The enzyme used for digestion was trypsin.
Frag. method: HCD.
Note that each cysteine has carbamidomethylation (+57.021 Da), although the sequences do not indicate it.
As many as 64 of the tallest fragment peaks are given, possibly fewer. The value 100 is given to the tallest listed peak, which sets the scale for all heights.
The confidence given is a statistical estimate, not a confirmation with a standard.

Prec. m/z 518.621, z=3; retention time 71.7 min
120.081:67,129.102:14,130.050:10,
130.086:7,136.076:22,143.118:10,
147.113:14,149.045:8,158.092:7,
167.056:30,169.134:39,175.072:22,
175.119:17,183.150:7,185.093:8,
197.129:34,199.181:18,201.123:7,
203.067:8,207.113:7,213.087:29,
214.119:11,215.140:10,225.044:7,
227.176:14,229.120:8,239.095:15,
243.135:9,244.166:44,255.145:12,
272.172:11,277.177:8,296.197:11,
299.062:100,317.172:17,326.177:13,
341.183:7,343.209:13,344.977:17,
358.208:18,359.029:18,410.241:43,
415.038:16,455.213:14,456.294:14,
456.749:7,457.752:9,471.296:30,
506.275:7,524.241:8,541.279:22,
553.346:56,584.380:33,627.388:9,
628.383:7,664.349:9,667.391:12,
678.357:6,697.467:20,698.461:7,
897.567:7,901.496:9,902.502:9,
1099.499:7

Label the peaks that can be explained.
y1 +K at 147.113, y2 +P at 244.166, y3 +N at 358.208, y4 +L at 471.296, y5 +I at 584.380, y6 +L at 697.467, y8 +SL at 897.567, b2 +DS at 203.067, y1-H2O at 129.102, y1-NH3 at 130.086, y3-NH3 at 341.183, y12-H2O 2+ at 667.391, a2 at 175.072, int(PDIE) at 455.213

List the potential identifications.
DSPDIESLLILNPK
Assignment confidence: 0.99

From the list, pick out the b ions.
b2.

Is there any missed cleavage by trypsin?
None.